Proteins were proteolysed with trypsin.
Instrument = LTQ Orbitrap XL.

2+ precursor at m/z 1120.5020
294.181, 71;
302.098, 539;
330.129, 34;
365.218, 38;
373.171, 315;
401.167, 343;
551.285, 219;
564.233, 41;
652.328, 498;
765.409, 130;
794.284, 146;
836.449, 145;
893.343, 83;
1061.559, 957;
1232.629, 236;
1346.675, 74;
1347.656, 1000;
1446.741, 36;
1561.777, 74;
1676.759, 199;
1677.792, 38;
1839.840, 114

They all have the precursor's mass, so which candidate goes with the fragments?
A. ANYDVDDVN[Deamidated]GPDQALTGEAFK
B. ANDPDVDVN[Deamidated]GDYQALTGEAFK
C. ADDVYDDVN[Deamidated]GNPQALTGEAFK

Option C. Matched fragment ions of the b and y series: 7 for A, 6 for B and 17 for C.

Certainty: 98%
Identified fragments: y2 = 294.181, y3 = 365.218, y5 = 551.285, y6 = 652.328, y7 = 765.409, y8 = 836.449, y10 = 1061.559, y12 = 1232.629, y13 = 1347.656, y14 = 1446.741, y16 = 1676.759, y17 = 1839.840, b3 = 302.098, b4 = 401.167, b5 = 564.233, b7 = 794.284, b8 = 893.343, a4 = 373.171, internal-DDV = 330.129